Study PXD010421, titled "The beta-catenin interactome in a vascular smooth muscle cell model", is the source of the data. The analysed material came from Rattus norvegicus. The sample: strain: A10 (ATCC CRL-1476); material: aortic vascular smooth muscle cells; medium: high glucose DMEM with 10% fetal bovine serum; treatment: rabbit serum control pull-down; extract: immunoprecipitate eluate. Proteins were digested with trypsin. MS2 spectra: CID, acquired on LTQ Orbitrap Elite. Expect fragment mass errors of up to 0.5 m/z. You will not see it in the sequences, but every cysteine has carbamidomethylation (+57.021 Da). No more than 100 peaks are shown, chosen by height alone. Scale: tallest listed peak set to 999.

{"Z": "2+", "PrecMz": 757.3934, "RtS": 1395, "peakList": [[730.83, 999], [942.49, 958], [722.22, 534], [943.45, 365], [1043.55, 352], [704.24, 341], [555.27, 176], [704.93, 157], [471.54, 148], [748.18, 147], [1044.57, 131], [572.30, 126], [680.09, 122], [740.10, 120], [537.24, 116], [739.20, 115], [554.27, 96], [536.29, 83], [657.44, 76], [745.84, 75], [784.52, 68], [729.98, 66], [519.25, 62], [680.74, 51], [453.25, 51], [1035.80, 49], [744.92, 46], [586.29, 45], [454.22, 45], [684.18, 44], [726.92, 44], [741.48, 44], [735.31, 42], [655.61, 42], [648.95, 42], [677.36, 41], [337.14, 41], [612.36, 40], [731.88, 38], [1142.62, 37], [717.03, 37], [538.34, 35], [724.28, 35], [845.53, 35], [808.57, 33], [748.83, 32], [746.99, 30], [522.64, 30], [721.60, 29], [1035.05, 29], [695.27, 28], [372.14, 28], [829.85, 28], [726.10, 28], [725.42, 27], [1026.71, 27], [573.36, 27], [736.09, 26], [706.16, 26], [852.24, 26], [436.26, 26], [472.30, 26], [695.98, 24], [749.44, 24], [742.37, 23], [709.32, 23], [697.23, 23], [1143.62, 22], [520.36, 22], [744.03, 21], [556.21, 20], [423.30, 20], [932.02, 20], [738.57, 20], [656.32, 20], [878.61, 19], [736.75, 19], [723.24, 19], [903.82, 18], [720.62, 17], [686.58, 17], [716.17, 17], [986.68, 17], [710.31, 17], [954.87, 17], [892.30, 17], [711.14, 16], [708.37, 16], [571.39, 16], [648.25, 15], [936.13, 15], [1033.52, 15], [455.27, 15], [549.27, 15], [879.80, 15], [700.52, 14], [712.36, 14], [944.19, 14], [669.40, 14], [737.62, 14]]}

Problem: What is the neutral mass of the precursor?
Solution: Evaluating 2 × (m/z − 1.00728) gives 1512.772 Da.

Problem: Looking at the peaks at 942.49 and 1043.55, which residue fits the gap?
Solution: The residue matching the gap of 101.06 is threonine (T), residue mass 101.05.

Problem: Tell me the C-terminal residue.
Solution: Arginine, symbol R.

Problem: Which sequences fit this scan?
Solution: TVGNVTPPAQM(+15.99)VQR
Conf.: 0.99

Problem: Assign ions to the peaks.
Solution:
372.14 → b4
453.25 → b5-18
554.27 → b6-18
555.27 → b6-17
556.21 → b6-17 M+1
572.30 → b6
573.36 → b6 M+1
677.36 → y5
942.49 → y8
943.45 → y8 M+1
1043.55 → y9
1044.57 → y9 M+1
1142.62 → y10
1143.62 → y10 M+1

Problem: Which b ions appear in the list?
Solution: b4 and b6.

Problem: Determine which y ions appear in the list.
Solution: y5, y8, y9 and y10.